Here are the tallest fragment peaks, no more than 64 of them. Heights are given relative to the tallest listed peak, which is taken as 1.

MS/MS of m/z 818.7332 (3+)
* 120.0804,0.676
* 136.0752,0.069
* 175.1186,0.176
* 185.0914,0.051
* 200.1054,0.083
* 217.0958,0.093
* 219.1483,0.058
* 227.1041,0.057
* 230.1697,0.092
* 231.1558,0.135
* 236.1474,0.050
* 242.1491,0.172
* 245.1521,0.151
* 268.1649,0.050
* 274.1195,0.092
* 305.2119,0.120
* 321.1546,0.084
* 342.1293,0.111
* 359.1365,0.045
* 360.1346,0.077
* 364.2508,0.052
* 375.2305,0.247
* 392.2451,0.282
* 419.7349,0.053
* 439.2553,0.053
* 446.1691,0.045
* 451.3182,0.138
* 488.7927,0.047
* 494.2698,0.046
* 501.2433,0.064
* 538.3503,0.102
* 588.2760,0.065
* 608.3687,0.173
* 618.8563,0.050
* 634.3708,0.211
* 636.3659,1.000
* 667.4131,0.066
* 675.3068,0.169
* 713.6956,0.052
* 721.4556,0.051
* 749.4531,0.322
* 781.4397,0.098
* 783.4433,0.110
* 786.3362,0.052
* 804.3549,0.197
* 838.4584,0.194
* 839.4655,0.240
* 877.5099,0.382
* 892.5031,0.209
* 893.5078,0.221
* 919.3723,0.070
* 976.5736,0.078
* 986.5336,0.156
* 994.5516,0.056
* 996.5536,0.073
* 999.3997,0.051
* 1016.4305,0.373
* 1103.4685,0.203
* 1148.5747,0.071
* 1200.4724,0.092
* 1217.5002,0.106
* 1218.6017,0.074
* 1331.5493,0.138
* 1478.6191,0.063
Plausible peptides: {"[TMTpro]-SPFLQVFNNSPDESSYYR": "high, 99%"}
Chemical formula: C105[13C]7H161N25[15N]2O35; Mass error: -1.9 ppm; Backbone bonds with an ion: 15 of 17; Species: Homo sapiens; Measured neutral mass: 2453.178 Da
Labelled peaks:
- imm. F, 120.0804
- imm. Y, 136.0752
- y1, 175.1186
- internal SP, 185.0914
- internal LQ, 242.1491
- cleaved tag, 305.2119
- y2-NH3, 321.1546
- internal PDE, 342.1293
- a1, 364.2508
- b1, 392.2451
- y3, 501.2433
- y4, 588.2760
- a3, 608.3687
- b3, 636.3659
- y5, 675.3068
- a4, 721.4556
- b4, 749.4531
- y6-H2O, 786.3362
- y6, 804.3549
- b5, 877.5099
- y7, 919.3723
- b6, 976.5736
- y8-NH3, 999.3997
- y8, 1016.4305
- y9, 1103.4685
- y10-NH3, 1200.4724
- y10, 1217.5002
- y11, 1331.5493
- y12, 1478.6191
Probably mixed in: [TMTpro]-LTDFGFC[Carbamidomethyl]AQITPEQSK[TMTpro]/3 at m/z 817.43, with y1 451.3182, y2 538.3503, b3 634.3708, b4 781.4397, b5 838.4584, y5 892.5031

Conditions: The analysed material came from Homo sapiens. Sample details: run type: fraction series; material: spinal cord tissue; extract: high-pH reversed-phase peptide fraction; fraction: 05. The proteins were cleaved with trypsin. Instrument and fragmentation method: Orbitrap Astral, HCD.